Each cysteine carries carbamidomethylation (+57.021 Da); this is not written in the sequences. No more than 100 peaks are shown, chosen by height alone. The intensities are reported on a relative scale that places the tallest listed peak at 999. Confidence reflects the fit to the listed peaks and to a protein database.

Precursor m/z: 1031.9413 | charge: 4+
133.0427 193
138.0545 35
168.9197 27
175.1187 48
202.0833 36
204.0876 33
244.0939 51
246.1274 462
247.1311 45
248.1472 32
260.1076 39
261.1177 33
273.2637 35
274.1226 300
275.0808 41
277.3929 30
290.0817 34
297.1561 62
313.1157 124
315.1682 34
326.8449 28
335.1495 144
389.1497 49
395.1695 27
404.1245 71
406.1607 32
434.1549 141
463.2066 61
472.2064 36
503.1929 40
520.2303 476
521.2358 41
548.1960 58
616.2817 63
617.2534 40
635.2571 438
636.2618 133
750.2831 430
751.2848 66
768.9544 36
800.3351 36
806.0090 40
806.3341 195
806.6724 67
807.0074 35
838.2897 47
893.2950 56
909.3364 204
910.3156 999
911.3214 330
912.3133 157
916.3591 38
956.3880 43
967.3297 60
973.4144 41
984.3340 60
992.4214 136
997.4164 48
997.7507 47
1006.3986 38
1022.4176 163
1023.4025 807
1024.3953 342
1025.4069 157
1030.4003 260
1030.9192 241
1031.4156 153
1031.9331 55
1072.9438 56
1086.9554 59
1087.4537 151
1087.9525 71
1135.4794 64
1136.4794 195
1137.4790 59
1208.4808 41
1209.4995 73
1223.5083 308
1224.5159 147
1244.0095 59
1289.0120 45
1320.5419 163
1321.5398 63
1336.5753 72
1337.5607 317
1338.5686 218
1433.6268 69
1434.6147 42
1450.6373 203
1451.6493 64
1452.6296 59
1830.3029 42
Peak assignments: 133.0427 a1; 175.1187 y1; 202.0833 internal NS; 244.0939 internal NE; 246.1274 a2; 247.1311 a2 13C; 260.1076 internal CV; 274.1226 b2; 275.0808 internal CN; 290.0817 internal EC; 297.1561 internal LNS-H2O; 315.1682 internal LNS; 335.1495 y2; 389.1497 internal ECV; 404.1245 internal NEC; 406.1607 a3; 434.1549 b3; 463.2066 y3; 472.2064 internal DINE; 503.1929 y8-H2O^2; 520.2303 y4; 521.2358 y4 13C; 548.1960 b4; 635.2571 y5; 636.2618 y5 13C; 750.2831 y6; 751.2848 y6 13C; 838.2897 b7-NH3; 893.2950 y7-NH3; 910.3156 y7; 911.3214 y7 13C; 967.3297 b8-NH3; 1023.4025 y8; 1031.9331 parent^4; 1086.9554 b19^2; 1136.4794 y9; 1137.4790 y9 13C; 1223.5083 y10; 1224.5159 y10 13C; 1320.5419 y11-NH3; 1321.5398 y11-NH3 13C; 1337.5607 y11; 1338.5686 y11 13C; 1433.6268 y12-NH3; 1450.6373 y12; 1451.6493 y12 13C
Peptide matches:
1. CICNSGYEVDSTGKNCVDINECVLNSLLCDN(+0.98)GQCR - confident
PTMs: deamidation on N31
Chemical formula: C162H262N50O64S6
Precursor error: +6.1 ppm
Bond coverage: 16 of 34
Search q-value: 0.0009
Source protein: Fibrillin-1 (FBN1, P35555)
Taxon: Homo sapiens
Measured neutral mass: 4123.736 Da

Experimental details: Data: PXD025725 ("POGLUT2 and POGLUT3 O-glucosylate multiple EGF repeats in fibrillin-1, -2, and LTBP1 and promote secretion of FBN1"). The sample was obtained from Homo sapiens. The sample: strain: HEK293T; material: recombinant protein purified from conditioned medium; genotype: wild type; protein: FBN1 N-terminal fragment. Proteolytic enzyme: trypsin. Acquisition: HCD on Q Exactive.